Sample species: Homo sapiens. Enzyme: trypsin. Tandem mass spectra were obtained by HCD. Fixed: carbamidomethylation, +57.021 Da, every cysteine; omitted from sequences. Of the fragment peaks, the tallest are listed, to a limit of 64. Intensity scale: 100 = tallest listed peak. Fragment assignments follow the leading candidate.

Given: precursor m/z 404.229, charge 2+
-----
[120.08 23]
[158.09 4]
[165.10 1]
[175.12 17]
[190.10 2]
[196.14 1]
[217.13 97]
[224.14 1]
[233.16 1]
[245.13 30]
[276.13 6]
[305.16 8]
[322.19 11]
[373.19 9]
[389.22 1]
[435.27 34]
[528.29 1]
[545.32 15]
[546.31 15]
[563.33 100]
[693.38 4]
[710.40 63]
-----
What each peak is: 175.12 y1 +R, 322.19 y2 +F, 435.27 y3 +I, 563.33 y4 +Q, 710.40 y5 +F, 245.13 b2 +PF, 373.19 b3 +Q, 158.09 y1-NH3, 305.16 y2-NH3, 545.32 y4-H2O, 546.31 y4-NH3, 693.38 y5-NH3, 217.13 a2, 276.13 internal-FQ, 389.22 internal-FQI, 120.08 Imm-F
Putative IDs:
1. PFQIFR - 99%
Intensity explained: 98%; Bonds covered: 5 of 5; Protein: Protocadherin beta-7 (PCDHB7, Q9Y5E2); Position in protein: 113-118; Measured neutral mass: 806.443 Da; Order taken from the database: none